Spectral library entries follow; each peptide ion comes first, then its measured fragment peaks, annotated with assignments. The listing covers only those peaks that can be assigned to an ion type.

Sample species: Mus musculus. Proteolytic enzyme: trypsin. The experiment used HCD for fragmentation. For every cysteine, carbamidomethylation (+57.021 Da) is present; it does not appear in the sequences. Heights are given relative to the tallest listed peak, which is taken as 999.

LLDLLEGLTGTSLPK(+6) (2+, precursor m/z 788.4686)
135.122	70 = y1-H2O
153.133	97 = y1
187.144	308 = LT-CO internal
199.180	450 = a2
201.123	142 = SL internal
215.139	116 = LT internal
227.175	357 = b2
229.118	164 = LD internal
232.175	66 = y2-H2O
243.134	79 = LE internal
250.186	384 = y2
342.202	999 = b3
356.217	33 = LLE internal
363.269	70 = y3
427.290	159 = a4
450.301	72 = y4
455.286	223 = b4
471.245	99 = DLLE internal
608.371	127 = y6
709.418	188 = y7
822.499	38 = y8
879.522	391 = y9
990.548	69 = y10-H2O
1008.564	383 = y10
1121.648	180 = y11
1349.756	84 = y13
Conf.: 0.99

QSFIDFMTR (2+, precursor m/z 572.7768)
101.071	171 = a1
104.053	206 = imm M
120.081	999 = imm F
175.119	310 = y1
188.103	145 = a2
198.087	336 = b2-H2O
201.123	313 = ID-CO internal
216.098	158 = b2
229.118	204 = ID internal
276.166	113 = y2
345.156	170 = b3-H2O
407.207	180 = y3
554.276	782 = y4
563.771	347 = precursor-H2O++
669.302	920 = y5
782.386	395 = y6
929.455	455 = y7
1016.485	161 = y8
Conf.: 0.99

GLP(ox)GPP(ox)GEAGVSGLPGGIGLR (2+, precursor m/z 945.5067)
143.118	38 = a2
155.081	25 = GP internal
171.076	144 = P(ox)G internal
175.119	45 = y1
268.129	33 = P(ox)GP internal
284.160	24 = b3
345.224	32 = y3
381.178	26 = P(ox)GPP(ox) internal
397.171	63 = PP(ox)GE internal
438.198	29 = P(ox)GPP(ox)G internal
567.240	88 = P(ox)GPP(ox)GE internal
669.404	265 = y7
726.892	50 = y16++
775.419	999 = y17++
803.931	46 = y18++
839.510	57 = y9
851.449	26 = y19-H2O++
860.454	511 = y19++
926.541	181 = y10
1025.609	42 = y11
1051.503	42 = b12
1082.629	151 = y12
1153.667	128 = y13
1339.733	31 = y15
1452.778	126 = y16
1549.828	25 = y17
1606.850	28 = y18
Conf.: 0.90

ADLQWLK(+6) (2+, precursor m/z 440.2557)
101.071	203 = imm Q
135.122	797 = y1-H2O
136.106	597 = y1-NH3
153.133	999 = y1
159.076	768 = a2
159.092	421 = imm W
187.071	609 = b2
266.217	589 = y2
357.176	316 = DLQ internal
428.229	537 = LQW internal
452.296	961 = y3
562.344	301 = y4-H2O
563.327	521 = y4-NH3
580.354	392 = y4
693.438	704 = y5
808.465	406 = y6
Conf.: 0.99